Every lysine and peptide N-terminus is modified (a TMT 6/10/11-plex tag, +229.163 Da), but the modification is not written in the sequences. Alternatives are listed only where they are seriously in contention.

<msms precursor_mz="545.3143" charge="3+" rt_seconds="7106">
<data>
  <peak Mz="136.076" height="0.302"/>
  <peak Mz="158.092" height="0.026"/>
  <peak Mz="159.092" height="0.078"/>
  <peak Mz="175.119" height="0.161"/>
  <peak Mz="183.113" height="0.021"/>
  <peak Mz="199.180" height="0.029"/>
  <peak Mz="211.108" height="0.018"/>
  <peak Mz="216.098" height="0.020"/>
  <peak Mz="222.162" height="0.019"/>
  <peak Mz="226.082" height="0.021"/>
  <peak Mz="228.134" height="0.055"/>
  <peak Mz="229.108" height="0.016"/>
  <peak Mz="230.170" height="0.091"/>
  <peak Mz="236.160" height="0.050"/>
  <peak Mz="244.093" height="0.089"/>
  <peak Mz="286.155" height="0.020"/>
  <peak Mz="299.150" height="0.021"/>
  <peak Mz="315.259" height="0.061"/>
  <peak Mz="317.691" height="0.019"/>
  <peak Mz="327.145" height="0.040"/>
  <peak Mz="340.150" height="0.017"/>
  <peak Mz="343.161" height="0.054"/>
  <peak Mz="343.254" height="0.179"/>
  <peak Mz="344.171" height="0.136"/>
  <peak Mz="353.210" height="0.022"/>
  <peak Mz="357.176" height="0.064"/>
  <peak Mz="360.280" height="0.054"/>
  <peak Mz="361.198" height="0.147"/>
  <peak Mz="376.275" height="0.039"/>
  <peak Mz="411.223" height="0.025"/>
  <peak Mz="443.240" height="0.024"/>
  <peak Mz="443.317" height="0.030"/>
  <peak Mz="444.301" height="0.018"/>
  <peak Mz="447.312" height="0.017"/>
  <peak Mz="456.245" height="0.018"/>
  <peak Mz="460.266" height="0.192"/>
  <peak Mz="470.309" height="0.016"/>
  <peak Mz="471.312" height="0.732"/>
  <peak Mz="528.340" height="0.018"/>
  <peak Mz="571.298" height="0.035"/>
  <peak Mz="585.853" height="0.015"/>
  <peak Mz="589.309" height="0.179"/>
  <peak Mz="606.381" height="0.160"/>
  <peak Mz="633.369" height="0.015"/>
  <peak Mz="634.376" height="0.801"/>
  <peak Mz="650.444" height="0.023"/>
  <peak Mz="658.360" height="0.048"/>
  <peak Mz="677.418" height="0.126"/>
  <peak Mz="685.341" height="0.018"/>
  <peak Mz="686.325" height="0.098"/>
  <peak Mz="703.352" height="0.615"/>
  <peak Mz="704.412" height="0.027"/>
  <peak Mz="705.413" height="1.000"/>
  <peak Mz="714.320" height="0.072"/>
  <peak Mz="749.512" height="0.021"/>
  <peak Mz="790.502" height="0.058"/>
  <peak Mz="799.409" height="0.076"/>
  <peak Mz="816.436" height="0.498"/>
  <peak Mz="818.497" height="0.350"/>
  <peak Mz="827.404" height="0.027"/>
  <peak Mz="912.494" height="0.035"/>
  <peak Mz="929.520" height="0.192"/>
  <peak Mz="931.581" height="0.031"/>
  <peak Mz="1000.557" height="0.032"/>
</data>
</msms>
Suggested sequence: IQYAILNEVWR, secure, 99%
Error: +1.2 ppm; Intensity explained: 91%; Bonds covered: 10 of 10; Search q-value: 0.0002; Protein match: Beta hydroxy acid dehydrogenase 2 (Had2, Q5U1B0); Taxon: Drosophila melanogaster
Peak identities: imm Y (136.08); y1-NH3 (158.09); imm W (159.09); y1 (175.12); int NE-CO (216.10); int NE-H2O (226.08); int LN (228.13); tag ion (230.17); int NE (244.09); y4-H2O 2+ (286.16); a1 (315.26); int NEV (343.16); b1 (343.25); y2-NH3 (344.17); int LNE (357.18); y2 (361.20); y3-NH3 (443.24); a2 (443.32); int LNEV (456.25); y3 (460.27); b2 (471.31); y4-H2O (571.30); y4 (589.31); a3 (606.38); b3 (634.38); a4 (677.42); y5-H2O (685.34); y5-NH3 (686.33); y5 (703.35); b4 (705.41); a5 (790.50); y6-NH3 (799.41); y6 (816.44); b5 (818.50); y7-NH3 (912.49); y7 (929.52); b6 (931.58); y8 (1000.56)

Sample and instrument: In terms of species, the sample is from Drosophila melanogaster. Conditions of this sample: run type: fraction series; strain: w1118; material: thorax (skeletal muscle), male; mixed conditions: age 1 week and 8 weeks; fraction: 11. The peptides come from proteins digested with trypsin. Spectra were recorded on Orbitrap Fusion using HCD fragmentation.